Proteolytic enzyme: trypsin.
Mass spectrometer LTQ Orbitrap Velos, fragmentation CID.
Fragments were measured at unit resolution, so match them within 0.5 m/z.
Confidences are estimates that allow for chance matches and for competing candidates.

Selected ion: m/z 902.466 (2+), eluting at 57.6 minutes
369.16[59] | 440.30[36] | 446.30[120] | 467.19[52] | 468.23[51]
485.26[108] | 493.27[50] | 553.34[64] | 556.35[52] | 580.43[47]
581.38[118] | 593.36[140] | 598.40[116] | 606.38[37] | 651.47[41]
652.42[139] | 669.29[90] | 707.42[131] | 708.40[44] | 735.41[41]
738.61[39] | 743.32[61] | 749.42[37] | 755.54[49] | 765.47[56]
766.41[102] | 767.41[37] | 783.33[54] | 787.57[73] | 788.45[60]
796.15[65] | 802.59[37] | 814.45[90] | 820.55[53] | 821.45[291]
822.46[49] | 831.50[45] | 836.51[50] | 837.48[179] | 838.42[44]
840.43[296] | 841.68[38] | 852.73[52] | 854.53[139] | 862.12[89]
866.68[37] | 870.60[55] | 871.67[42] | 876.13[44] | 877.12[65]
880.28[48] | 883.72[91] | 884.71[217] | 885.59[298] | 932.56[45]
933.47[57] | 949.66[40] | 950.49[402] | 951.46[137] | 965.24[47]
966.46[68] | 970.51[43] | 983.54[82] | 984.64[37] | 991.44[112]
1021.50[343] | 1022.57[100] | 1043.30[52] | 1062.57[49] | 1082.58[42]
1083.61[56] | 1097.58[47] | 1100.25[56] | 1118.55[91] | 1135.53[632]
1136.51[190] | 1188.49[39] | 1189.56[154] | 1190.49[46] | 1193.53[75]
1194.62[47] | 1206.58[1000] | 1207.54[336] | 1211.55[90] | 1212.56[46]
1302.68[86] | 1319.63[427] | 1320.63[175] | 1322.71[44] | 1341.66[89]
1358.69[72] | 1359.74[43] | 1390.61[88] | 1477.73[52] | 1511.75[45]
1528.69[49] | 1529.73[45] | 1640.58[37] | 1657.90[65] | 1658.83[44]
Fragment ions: y(4) = 446.30; y(5) +F = 593.36; y(6) +N = 707.42; y(7) +N = 821.45; y(8) +E = 950.49; y(9) +A = 1021.50; y(10) +N = 1135.53; y(11) +A = 1206.58; y(12) +I = 1319.63; y(13) +A = 1390.61; y(14) +S = 1477.73; b(5) = 485.26; b(6) +I = 598.40; b(7) +A = 669.29; b(9) +NA = 854.53; b(10) +E = 983.54; b(11) +N = 1097.58; b(12) +N = 1211.55; b(13) +F = 1358.69; b(16) +GLE = 1657.90; y(8)-18 = 932.56; y(8)-17 = 933.47; y(10)-17 = 1118.55; y(11)-17 = 1189.56; y(12)-17 = 1302.68; b(6)-18 = 580.43; b(6)-17 = 581.38; b(7)-17 = 652.42; b(8)-18 = 765.47; b(8)-17 = 766.41; b(9)-18 = 836.51; b(9)-17 = 837.48; b(10)-17 = 966.46; b(12)-18 = 1193.53; b(13)-17 = 1341.66; b(15)-17 = 1511.75; y(6) M+1 = 708.40; b(8)-17 M+1 = 767.41; y(7) M+1 = 822.46; b(9)-17 M+1 = 838.42; y(8) M+1 = 951.46; b(10) M+1 = 984.64; y(9) M+1 = 1022.57; y(10) M+1 = 1136.51; y(11)-17 M+1 = 1190.49; y(11) M+1 = 1207.54; b(12) M+1 = 1212.56; y(12) M+1 = 1320.63; b(13) M+1 = 1359.74; b(16) M+1 = 1658.83
Leading candidate: VLNSAIANAENNFGLEK (confidence 99%)
Bond coverage: 12 of 16
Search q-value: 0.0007
Precursor neutral mass: 1802.917 Da
Order not shown by the fragments: V1-N3, G14-E16